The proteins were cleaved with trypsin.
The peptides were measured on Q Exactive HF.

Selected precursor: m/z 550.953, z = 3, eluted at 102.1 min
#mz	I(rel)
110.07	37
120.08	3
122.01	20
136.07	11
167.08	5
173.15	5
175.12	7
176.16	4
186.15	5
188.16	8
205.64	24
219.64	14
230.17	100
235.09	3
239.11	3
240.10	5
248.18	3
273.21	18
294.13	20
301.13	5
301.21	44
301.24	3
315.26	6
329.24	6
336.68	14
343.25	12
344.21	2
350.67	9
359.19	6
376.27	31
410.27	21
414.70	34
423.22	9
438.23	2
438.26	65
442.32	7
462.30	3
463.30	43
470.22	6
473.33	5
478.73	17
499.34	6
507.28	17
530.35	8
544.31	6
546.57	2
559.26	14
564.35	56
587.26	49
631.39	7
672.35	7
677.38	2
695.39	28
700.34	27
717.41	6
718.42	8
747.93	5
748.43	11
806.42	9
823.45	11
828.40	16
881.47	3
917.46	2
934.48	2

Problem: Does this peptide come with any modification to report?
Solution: Yes, a TMT 6/10/11-plex tag on the N-terminus, methylthio (MMTS) blocking on C3 and a TMT 6/10/11-plex tag on K10.

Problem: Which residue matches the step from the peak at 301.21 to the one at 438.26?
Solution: Difference 137.05, in line with histidine (H) (residue mass 137.06).

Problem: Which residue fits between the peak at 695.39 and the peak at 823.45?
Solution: Measured gap 128.06 versus residue mass 128.06: a match to glutamine (Q).

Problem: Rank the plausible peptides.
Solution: [TMT6plex]-AHC[Methylthio]IQQMTSK[TMT6plex]
Confidence in the match: 0.99

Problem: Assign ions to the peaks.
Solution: 376.27: y1, 463.30: y2, 564.35: y3, 695.39: y4, 823.45: y5, 301.21: b1, 438.26: b2, 219.64: b2^2, 587.26: b3, 294.13: b3^2, 700.34: b4, 350.67: b4^2, 828.40: b5, 414.70: b5^2, 478.73: b6^2, 677.38: y4-18, 806.42: y5-17, 934.48: y6-17, 470.22: b6-17^2, 273.21: a1, 410.27: a2, 559.26: a3, 672.35: a4, 110.07: imm. H, 230.17: whole tag